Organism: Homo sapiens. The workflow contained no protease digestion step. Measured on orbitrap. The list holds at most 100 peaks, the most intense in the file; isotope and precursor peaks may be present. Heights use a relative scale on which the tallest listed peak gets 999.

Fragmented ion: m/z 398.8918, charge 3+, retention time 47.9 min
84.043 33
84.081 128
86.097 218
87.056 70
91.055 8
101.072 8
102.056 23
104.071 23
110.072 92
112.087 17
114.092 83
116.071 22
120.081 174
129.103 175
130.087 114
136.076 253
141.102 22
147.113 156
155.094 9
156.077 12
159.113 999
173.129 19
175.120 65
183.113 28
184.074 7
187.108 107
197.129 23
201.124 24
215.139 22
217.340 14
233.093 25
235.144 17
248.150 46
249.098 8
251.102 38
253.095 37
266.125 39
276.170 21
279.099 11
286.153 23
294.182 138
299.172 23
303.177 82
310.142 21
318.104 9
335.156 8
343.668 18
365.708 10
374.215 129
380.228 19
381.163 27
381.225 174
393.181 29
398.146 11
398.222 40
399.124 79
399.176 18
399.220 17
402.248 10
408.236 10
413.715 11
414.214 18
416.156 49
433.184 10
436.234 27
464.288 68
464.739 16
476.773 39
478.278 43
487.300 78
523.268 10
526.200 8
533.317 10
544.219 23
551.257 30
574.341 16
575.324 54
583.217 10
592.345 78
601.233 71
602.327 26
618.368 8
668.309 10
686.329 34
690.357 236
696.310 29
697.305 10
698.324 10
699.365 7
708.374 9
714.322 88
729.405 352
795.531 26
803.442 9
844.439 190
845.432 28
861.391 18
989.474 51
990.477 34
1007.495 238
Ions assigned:
| m/z | ion |
|---|---|
| 690.36 | b6-H2O |
| 86.10 | immonium L/I |
| 381.23 | b3-H2O |
| 374.22 | y3 |
| 303.18 | y2 |
| 487.30 | y4 |
| 175.12 | y1 |
| 478.28 | b4-H2O |
| 476.77 | y8(2+) |
| 84.04 | immonium E-H2O |
| 602.33 | y5 |
| 286.15 | y2-NH3 |
| 102.06 | a1 |
| 215.14 | a2 |
| 310.14 | int(PPD) |
| 112.09 | immonium R-NH3 |
| 533.32 | y9(2+) |
| 708.37 | b6 |
| 803.44 | b7-H2O |
| 101.07 | immonium Q |
Best match: ELRPPDLAQR
How sure: 0.99
Modifications: none; Elemental formula: C51H87N17O16; Mass error: +1.6 ppm; Matched intensity: 20%; Protein: BLOC-3 complex member HPS1 (HPS1, Q92902)